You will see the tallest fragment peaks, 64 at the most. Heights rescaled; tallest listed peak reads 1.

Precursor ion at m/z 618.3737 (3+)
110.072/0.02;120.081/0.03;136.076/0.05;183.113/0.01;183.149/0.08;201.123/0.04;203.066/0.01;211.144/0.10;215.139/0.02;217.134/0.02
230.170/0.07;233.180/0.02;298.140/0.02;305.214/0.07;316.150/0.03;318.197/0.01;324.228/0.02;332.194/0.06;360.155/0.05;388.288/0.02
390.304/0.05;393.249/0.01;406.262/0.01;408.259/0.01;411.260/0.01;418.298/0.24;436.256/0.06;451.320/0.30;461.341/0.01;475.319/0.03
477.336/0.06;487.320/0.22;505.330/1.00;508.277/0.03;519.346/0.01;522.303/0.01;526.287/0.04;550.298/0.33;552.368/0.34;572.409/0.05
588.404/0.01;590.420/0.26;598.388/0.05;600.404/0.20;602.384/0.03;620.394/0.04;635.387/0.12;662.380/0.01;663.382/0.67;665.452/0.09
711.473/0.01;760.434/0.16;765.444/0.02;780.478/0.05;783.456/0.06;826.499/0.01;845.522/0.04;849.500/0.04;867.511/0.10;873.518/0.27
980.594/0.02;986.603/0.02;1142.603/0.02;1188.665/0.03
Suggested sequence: [TMTpro]-MNIPLLSDLTK[TMTpro]
Probability correct: 99%
Competing matches: -
Modifications: a TMTpro tag on the N-terminus and a TMTpro tag on K11 | Elemental formula: C71[13C]14H147N15[15N]4O23S | Precursor error: +0.2 ppm | Explained intensity: 52% | Bonds covered: 10 of 10 | Taxon: Python bivittatus | Precursor neutral mass: 1852.099 Da | Order taken from the database: none
Matched peaks: 451.320: y1+ +K[TMTpro]; 552.368: y2+ +T; 665.452: y3+ +L; 780.478: y4+ +D; 867.511: y5+ +S; 980.594: y6+ +L; 436.256: b1+ +[TMTpro]-M; 550.298: b2+ +N; 663.382: b3+ +I; 760.434: b4+ +P; 873.518: b5+ +L; 986.603: b6+ +L; 1188.665: b8+ +SD; 324.228: y3-H2O++; 849.500: y5-H2O+; 408.259: a1+; 522.303: a2+; 635.387: a3+; 845.522: a5+; 183.113: LS-H2O internal; 183.149: IP-CO internal; 201.123: LS internal; 203.066: SD internal; 211.144: IP internal; 215.139: LT internal; 298.140: LSD-H2O internal; 316.150: LSD internal; 411.260: PLLS internal; 526.287: PLLSD internal; 305.214: cleaved tag

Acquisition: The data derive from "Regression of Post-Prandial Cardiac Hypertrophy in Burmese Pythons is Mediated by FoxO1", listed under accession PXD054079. Organism(s): Python bivittatus. Sample details: material: heart ventricle tissue; mixed: pooled feeding timepoints (TMT multiplex). Protease used: trypsin. Data acquired on Q Exactive HF-X. Multiply charged fragments may be listed at their singly charged m/z, since the data were charge-deconvoluted.